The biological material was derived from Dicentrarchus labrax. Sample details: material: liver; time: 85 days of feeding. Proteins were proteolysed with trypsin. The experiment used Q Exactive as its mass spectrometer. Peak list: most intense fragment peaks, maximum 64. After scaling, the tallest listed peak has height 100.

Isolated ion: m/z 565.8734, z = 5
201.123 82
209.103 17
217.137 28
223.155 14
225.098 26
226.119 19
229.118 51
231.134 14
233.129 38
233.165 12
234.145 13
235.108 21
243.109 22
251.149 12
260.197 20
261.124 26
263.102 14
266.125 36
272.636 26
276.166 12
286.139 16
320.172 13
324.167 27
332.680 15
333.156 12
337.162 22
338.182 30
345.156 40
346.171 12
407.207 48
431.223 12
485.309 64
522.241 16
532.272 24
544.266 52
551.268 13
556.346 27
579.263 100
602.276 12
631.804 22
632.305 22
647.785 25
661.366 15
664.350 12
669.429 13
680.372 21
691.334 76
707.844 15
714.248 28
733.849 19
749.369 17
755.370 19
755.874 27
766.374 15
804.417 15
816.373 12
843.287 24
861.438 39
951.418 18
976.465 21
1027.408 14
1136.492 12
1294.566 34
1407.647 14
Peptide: GAHAGQGLGNAFLSHISAC(cam)DGIFHMTR (prob. 99%)
Error: +0.7 ppm
Explained intensity: 44%
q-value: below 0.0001
Neutral mass: 2824.331 Da
Identified fragments:
y2	276.166
y3	407.207
y4	544.266
y4++	272.636
y5	691.334
y5++	346.171
y6	804.417
y7	861.438
y7++	431.223
y8	976.465
y9	1136.492
y11	1294.566
y11++	647.785
y12	1407.647
y14++	816.373
b3	266.125
b4	337.162
b6	522.241
b7	579.263
b9	749.369
a7	551.268
int GQG	243.109
int DGI	286.139
int LSH-H2O	320.172
int NAF	333.156
int LSH	338.182